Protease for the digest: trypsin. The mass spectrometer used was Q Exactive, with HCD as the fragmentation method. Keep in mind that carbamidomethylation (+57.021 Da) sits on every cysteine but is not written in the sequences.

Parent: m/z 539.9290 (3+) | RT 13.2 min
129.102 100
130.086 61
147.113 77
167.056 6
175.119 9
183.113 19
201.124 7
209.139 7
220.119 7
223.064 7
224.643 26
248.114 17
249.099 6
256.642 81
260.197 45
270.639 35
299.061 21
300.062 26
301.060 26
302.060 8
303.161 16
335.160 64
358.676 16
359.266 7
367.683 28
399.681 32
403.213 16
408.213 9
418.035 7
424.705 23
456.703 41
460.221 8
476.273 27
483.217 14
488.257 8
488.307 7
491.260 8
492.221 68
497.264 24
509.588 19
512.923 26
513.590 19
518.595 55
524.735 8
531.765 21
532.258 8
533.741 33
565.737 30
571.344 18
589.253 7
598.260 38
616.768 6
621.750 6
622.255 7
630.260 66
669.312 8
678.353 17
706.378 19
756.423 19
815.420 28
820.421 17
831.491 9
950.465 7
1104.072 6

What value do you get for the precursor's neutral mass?
Result 1616.765 Da; calc: (m/z − 1.00728) × 3.

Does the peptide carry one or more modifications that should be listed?
Yes, oxidation on M1 and oxidation on M9.

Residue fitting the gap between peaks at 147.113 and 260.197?
The distance between the peaks is 113.084, which fits the residue mass of leucine or isoleucine (L/I), 113.084.

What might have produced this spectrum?
M[Oxidation]RVHEENAM[Oxidation]EVLK
Estimated probability: 0.99

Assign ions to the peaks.
y1-18 129.102; y1-17 130.086; y1 147.113; y2 260.197; b4^2+ 270.639; b5^2+ 335.160; y3 359.266; b6^2+ 399.681; b3 403.213; b7^2+ 456.703; b4-64 476.273; b8-18^2+ 483.217; y4 488.307; b8^2+ 492.221; prec-64^3+ 518.595; b9^2+ 565.737; y5-64 571.344; b10-17^2+ 621.750; b10-17^2+ isotope 622.255; b10^2+ 630.260; b5 669.312; y6 706.378; y7-64 756.423; y7 820.421

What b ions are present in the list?
b3, b4, b5, b6, b7, b8, b9 and b10.

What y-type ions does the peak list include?
y1, y2, y3, y4, y6 and y7.